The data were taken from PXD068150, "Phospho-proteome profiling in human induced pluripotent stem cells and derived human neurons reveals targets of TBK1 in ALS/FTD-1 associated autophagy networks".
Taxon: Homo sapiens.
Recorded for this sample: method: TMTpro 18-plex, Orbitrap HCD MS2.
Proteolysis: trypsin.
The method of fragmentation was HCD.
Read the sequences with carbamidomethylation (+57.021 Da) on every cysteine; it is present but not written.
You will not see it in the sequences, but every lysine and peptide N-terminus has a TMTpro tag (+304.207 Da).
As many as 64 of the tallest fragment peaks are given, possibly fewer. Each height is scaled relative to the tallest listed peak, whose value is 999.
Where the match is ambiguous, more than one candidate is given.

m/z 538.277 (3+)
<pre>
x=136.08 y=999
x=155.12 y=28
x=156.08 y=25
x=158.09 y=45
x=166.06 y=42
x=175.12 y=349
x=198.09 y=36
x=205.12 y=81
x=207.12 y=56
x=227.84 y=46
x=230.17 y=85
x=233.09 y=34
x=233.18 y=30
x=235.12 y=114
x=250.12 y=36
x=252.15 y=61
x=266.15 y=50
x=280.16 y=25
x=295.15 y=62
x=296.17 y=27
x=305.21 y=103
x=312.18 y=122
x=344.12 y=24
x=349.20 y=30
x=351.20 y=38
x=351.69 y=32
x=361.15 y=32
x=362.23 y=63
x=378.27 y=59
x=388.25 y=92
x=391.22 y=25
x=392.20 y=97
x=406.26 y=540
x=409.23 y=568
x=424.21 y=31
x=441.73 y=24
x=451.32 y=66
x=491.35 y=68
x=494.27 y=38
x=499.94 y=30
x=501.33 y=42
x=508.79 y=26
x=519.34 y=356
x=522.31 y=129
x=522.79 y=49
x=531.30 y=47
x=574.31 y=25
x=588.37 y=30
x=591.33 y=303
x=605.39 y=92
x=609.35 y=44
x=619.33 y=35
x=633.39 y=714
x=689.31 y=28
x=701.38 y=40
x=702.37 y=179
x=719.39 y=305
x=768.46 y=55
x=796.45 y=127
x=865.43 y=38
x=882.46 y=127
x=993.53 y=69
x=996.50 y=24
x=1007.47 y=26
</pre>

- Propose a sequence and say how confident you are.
  1. TLNYQS[Phospho]LPHR - 0.99

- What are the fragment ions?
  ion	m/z
Y immonium	136.08
y1-17	158.09
y1	175.12
y3^2+	205.12
int PH-28	207.12
int PH	235.12
y2-17	295.15
y5-98^2+	296.17
tag ion	305.21
y2	312.18
a1	378.27
y3-18	391.22
y3-17	392.20
b1	406.26
y3	409.23
y7-98^2+	441.73
a2	491.35
b2-18	501.33
b2	519.34
y4	522.31
y5-98	591.33
a3	605.39
b3	633.39
y5	689.31
y6-98	719.39
a4	768.46
b4	796.45
y7-98	882.46
b6-98	993.53
y8-98	996.50

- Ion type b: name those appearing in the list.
  b1, b2, b3 and b4.

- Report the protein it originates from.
  Ubiquitin carboxyl-terminal hydrolase 54 (USP54, Q70EL1), residues 1526 to 1535.

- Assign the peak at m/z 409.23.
  The peak at m/z 409.23 is assigned to y3, which represents the last 3 residues (PHR), charge 1+.

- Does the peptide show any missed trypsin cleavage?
  It has none.